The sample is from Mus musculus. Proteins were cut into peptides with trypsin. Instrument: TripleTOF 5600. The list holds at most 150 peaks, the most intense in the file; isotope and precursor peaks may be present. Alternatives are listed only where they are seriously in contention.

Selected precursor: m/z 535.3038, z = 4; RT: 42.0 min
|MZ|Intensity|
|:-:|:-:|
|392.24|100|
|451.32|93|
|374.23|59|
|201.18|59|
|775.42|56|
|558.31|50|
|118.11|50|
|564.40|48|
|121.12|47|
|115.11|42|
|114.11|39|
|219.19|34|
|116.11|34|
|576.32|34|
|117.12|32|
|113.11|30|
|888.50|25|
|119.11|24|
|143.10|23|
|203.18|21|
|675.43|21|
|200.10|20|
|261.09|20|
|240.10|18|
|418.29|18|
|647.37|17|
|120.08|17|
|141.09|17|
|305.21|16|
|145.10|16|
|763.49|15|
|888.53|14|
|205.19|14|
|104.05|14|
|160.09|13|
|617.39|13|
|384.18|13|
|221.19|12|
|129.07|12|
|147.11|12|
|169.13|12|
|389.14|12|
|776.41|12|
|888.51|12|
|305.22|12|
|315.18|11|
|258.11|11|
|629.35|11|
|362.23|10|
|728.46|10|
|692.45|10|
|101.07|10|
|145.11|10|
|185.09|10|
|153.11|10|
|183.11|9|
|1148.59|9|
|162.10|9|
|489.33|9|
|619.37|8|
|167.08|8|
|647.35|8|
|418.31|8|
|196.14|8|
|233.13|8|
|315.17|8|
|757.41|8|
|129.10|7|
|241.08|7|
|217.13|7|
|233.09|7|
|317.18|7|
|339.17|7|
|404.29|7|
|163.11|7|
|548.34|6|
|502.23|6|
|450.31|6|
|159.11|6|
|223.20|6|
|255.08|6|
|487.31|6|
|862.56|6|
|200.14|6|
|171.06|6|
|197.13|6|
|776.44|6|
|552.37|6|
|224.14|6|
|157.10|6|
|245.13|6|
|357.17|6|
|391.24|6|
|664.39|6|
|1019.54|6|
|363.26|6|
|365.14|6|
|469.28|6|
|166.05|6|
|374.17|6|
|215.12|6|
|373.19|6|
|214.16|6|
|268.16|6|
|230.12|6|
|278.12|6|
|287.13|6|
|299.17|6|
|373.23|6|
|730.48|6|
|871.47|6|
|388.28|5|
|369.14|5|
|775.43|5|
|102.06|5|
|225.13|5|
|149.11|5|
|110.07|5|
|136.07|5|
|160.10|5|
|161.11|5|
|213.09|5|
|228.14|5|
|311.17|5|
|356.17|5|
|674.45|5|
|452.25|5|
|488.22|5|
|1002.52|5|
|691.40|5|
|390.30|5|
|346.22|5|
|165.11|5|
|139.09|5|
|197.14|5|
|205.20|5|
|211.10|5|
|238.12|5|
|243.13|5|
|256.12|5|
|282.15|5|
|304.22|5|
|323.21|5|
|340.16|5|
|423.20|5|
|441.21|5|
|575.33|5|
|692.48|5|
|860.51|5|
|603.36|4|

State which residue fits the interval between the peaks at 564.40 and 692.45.
The match is glutamine (Q): gap 128.05, residue mass 128.06.

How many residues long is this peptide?
14 residues.

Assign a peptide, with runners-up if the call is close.
[iTRAQ8plex]-SPSAQLMEQVAQLK[iTRAQ8plex]
Est. probability: 99%
Competing matches: none

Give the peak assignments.
- 101.07: Q immonium
- 102.06: E immonium
- 104.05: M immonium
- 113.11: reporter
- 114.11: reporter
- 115.11: reporter
- 116.11: reporter
- 117.12: reporter
- 118.11: reporter
- 119.11: reporter
- 121.12: reporter
- 287.13: internal SAQ
- 299.17: internal QVA
- 339.17: internal EQV-H2O
- 357.17: internal EQV
- 374.17: internal LME
- 384.18: internal PSAQ
- 389.14: internal MEQ
- 392.24: b1+
- 451.32: y1+
- 488.22: internal MEQV
- 502.23: internal QLME
- 548.34: a3+
- 558.31: b3-H2O+
- 564.40: y2+
- 576.32: b3+
- 619.37: a4+
- 629.35: b4-H2O+
- 647.37: b4+
- 674.45: y3-H2O+
- 675.43: y3-NH3+
- 692.45: y3+
- 757.41: b5-H2O+
- 763.49: y4+
- 775.42: b5+
- 860.51: a6+
- 862.56: y5+
- 871.47: b6-NH3+
- 888.51: b6+
- 1002.52: b7-NH3+
- 1019.54: b7+
- 1148.59: b8+

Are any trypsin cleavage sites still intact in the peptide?
The peptide contains none.

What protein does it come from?
Dynactin subunit 1 (Dctn1, O08788), residues 1183 to 1196.